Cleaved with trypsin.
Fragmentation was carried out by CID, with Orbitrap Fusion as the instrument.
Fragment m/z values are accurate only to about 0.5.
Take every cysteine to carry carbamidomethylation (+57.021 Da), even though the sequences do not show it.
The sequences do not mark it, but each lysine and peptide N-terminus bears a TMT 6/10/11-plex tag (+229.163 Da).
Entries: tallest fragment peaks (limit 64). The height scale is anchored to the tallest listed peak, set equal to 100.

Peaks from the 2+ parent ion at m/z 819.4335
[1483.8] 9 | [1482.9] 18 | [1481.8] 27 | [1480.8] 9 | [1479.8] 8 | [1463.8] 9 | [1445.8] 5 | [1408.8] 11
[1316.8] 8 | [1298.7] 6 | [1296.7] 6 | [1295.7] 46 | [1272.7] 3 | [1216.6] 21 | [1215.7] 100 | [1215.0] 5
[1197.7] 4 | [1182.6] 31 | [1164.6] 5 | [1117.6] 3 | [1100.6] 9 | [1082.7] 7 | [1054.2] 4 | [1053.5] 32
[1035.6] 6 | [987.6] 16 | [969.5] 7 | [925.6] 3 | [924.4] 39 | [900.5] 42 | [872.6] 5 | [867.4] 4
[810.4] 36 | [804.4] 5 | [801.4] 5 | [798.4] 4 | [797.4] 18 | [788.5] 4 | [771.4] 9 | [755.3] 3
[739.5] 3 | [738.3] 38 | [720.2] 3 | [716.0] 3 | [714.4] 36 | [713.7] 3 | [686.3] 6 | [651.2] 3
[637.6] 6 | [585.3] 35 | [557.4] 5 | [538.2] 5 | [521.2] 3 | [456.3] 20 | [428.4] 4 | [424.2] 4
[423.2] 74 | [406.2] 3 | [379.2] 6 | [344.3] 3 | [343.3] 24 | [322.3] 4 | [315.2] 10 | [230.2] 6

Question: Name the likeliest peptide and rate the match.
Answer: LLEEGESLDTFR
Match confidence: firm

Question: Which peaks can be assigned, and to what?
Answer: 315.2 -> a1, 322.3 -> y2, 343.3 -> b1, 406.2 -> y3-NH3, 423.2 -> y3, 424.2 -> y3 iso1, 428.4 -> a2, 456.3 -> b2, 521.2 -> y4-NH3, 538.2 -> y4, 557.4 -> a3, 585.3 -> b3, 651.2 -> y5, 714.4 -> b4, 738.3 -> y6, 739.5 -> y6 iso1, 771.4 -> b5, 810.4 -> p-H2O++, 867.4 -> y7, 900.5 -> b6, 924.4 -> y8, 925.6 -> y8 iso1, 969.5 -> b7-H2O, 987.6 -> b7, 1035.6 -> y9-H2O, 1053.5 -> y9, 1082.7 -> b8-H2O, 1100.6 -> b8, 1164.6 -> y10-H2O, 1182.6 -> y10, 1197.7 -> b9-H2O, 1215.7 -> b9, 1216.6 -> b9 iso1, 1295.7 -> y11, 1296.7 -> y11 iso1, 1298.7 -> b10-H2O, 1316.8 -> b10, 1445.8 -> b11-H2O, 1463.8 -> b11